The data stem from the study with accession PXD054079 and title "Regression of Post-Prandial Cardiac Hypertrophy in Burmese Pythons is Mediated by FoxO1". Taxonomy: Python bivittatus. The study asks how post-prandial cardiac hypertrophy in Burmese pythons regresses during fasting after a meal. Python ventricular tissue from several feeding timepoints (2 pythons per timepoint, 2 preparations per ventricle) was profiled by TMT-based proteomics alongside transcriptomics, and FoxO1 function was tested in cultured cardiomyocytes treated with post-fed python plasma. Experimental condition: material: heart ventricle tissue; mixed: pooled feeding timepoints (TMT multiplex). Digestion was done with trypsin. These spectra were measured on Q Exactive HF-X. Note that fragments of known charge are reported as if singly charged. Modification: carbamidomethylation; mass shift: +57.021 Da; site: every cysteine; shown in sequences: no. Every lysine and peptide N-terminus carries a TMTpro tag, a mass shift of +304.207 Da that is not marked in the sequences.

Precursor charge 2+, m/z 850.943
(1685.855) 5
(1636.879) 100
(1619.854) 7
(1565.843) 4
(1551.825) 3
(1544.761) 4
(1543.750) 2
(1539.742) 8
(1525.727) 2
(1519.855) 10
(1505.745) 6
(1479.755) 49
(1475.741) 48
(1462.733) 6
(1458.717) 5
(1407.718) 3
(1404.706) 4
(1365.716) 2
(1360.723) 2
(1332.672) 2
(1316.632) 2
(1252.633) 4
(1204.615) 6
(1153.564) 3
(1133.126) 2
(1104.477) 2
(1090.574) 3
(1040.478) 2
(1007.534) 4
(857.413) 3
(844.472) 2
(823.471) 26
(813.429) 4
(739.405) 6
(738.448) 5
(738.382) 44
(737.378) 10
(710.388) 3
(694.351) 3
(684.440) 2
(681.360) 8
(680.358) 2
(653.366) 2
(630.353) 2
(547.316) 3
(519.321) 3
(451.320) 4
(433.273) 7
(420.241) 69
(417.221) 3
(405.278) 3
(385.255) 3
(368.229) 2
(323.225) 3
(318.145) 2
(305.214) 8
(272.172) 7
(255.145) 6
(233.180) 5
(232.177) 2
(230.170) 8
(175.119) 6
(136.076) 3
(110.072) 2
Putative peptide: QNM[Oxidation]YCSLVLPR [90%]
Modified residues: oxidation on M3
Elemental formula: C67[13C]7H122N18[15N]2O21S2
Calculated mass: 1699.8710 Da
Explained intensity: 16%
Backbone bonds with an ion: 9 of 10
Observed mass: 1699.871 Da
Order not fixed by the main ion series: L7-V8
Fragment annotation:
- imm(Y), 136.08
- y1, 175.12
- y2-NH3, 255.15
- y2, 272.17
- tag ion, 305.21
- y3-NH3, 368.23
- y3, 385.26
- a1, 405.28
- b1, 433.27
- a2, 519.32
- b2, 547.32
- b3-CH4SO, 630.35
- y6, 684.44
- b3, 694.35
- y7, 844.47
- b4, 857.41
- y8, 1007.53
- b6-CH4SO, 1040.48
- y9-CH4SO, 1090.57
- b6, 1104.48
- b7-CH4SO, 1153.56
- y10-CH4SO, 1204.62
- b8-CH4SO, 1252.63
- b8, 1316.63
- b9-CH4SO, 1365.72